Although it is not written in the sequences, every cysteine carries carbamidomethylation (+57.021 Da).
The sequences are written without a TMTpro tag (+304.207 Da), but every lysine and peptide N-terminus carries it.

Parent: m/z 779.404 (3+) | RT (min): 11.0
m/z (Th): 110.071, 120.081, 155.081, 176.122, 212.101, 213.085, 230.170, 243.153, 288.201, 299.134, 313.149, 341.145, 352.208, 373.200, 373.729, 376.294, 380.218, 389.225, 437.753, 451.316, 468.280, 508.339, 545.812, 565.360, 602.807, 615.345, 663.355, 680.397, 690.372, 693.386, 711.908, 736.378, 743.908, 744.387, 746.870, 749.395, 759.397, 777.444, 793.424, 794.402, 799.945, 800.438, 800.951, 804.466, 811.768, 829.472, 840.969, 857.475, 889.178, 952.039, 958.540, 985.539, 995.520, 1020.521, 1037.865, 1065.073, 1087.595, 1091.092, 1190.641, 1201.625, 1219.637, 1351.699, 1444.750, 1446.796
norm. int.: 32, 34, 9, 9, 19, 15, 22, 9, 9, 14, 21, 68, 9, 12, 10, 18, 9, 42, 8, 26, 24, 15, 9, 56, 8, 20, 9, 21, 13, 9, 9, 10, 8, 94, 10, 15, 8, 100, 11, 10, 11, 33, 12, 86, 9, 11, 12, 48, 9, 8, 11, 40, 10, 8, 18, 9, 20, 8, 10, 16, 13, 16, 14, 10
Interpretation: YFEIQFSPGGEPDGGK (0.99)
Chemical formula: C95[13C]14H160N20[15N]4O32; Intensity explained: 56%; Measured neutral mass: 2335.190 Da; Stretches of unproven order: G9-E11
Peak labels:
| m/z | ion |
|---|---|
| 120.081 | F immonium |
| 155.081 | internal-PG |
| 212.101 | internal-PGG |
| 213.085 | internal-PD |
| 299.134 | internal-SPGG |
| 341.145 | internal-PGGE |
| 380.218 | y5-H2O++ |
| 389.225 | y5++ |
| 451.316 | y1 |
| 468.280 | b1 |
| 508.339 | y2 |
| 565.360 | y3 |
| 602.807 | y10++ |
| 615.345 | b2 |
| 663.355 | y4-NH3 |
| 680.397 | y4 |
| 744.387 | b3 |
| 777.444 | y5 |
| 857.475 | b4 |
| 985.539 | b5 |
| 1020.521 | y8 |
| 1201.625 | b7-H2O |
| 1219.637 | b7 |
| 1351.699 | y11 |

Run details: Biological source: Homo sapiens. Conditions of this sample: run type: fraction series; material: spinal cord tissue; extract: high-pH reversed-phase peptide fraction; fraction: 87. The protease here was trypsin. Instrument: Orbitrap Astral, HCD.